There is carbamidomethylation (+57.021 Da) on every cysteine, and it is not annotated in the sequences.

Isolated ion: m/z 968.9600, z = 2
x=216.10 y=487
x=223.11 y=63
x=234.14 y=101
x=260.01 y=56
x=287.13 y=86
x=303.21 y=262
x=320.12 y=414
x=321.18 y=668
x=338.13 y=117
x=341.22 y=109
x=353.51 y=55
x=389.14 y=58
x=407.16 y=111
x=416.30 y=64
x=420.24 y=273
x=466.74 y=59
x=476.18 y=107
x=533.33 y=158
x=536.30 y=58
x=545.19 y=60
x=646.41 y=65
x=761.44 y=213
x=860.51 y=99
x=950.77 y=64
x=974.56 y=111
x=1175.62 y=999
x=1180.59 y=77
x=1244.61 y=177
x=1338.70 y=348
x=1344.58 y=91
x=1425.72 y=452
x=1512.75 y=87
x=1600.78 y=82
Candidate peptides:
1) SSYSSSYSNNVDLLVSSK (confidence 99%)
Modifications: none
Monoisotopic mass: 1935.9062 Da
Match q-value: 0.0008
Source protein: Acetyl-coenzyme A carboxylase carboxyl transferase subunit beta, chloroplastic (accD, P56765)
Position in protein: 56-73
Species: Arabidopsis thaliana
Neutral mass: 1935.905 Da
Residues whose order the peaks leave open: S1-Y3, S8-N9, S17-K18
Marked peaks: 234.14: y2, 320.12: b3-H2O, 321.18: y3, 338.13: b3, 407.16: b4-H2O, 420.24: y4, 533.33: y5, 646.41: y6, 761.44: y7, 860.51: y8, 974.56: y9, 1175.62: y11, 1338.70: y12, 1425.72: y13, 1512.75: y14

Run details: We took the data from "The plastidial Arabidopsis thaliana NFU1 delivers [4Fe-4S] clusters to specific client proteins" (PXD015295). Species sampled: Arabidopsis thaliana. Sample conditions: material: seedlings; time: 14 days; extract: anti-GFP co-immunoprecipitate. For digestion, trypsin was used. MS/MS acquired on Q Exactive. Charge deconvolution was applied to those fragments whose charge was readable.